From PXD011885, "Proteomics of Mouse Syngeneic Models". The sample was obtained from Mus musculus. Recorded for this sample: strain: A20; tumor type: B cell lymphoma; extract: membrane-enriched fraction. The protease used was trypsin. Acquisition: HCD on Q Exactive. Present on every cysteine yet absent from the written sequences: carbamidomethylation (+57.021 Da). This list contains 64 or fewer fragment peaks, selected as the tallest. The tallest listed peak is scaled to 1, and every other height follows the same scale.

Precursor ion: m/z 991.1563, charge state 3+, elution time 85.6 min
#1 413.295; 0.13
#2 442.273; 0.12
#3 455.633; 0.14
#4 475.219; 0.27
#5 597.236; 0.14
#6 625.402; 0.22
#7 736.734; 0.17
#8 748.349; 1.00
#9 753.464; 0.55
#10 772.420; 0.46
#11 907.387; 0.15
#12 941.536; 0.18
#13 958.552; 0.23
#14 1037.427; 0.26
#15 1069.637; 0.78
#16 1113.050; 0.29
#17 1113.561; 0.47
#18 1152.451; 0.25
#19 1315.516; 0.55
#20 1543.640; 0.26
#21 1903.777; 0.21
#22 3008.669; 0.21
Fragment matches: 748.35 (y7), 1037.43 (y9 +CE), 1152.45 (y10 +D), 1315.52 (y11 +Y), 1543.64 (y13 +DI), 625.40 (b5), 753.46 (b6 +Q), 941.54 (b8 +TS), 1069.64 (b9 +K), 772.42 (b13^2), 475.22 (int(PYVD))
Peptide matches:
#1 RLELIQTSKPYVDIYDCEPSNSSEK	90%
Calculated monoisotopic mass: 2970.4281 Da | Matched intensity: 68% | Cleavages seen: 10 of 24 | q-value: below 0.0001 | Species: Mus musculus | Residues the ladder does not order: R1-I5, T7-S8, P10-V12, C17-E18, P19-K25